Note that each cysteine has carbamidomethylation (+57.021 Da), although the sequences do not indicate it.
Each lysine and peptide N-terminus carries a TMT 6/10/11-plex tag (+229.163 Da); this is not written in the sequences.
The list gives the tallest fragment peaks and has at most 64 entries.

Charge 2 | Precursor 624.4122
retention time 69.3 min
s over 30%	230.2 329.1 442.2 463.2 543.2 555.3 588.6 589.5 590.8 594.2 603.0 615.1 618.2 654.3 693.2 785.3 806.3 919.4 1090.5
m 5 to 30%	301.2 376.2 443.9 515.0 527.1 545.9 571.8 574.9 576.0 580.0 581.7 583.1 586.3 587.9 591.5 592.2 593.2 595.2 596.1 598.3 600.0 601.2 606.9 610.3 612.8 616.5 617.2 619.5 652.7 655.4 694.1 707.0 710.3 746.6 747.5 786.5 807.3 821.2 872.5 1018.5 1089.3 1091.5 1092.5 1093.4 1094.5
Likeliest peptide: VLLVMSK (98%)
Modifications: only the fixed ones
Formula: C52[13C]8H108N10[15N]2O13S
Calculated monoisotopic mass: 1246.8089 Da
Error: +0.8 ppm
Share of listed intensity explained: 53%
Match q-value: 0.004
Protein: Zinc finger CCCH type containing 7B (Zc3h7b, F8VPP8)
Peak labels:
301.2  a1
329.1  b1
376.2  y1
442.2  b2
463.2  y2
527.1  a3
555.3  b3
594.2  y3
595.2  y3 isotope
615.1  p-H2O^2
654.3  b4
655.4  b4 isotope
693.2  y4
694.1  y4 isotope
785.3  b5
786.5  b5 isotope
806.3  y5
807.3  y5 isotope
872.5  b6
919.4  y6

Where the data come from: Organism: Mus musculus. For digestion, trypsin was used. Precursor fragmentation: CID. Fragments were measured at unit resolution, so match them within 0.5 m/z.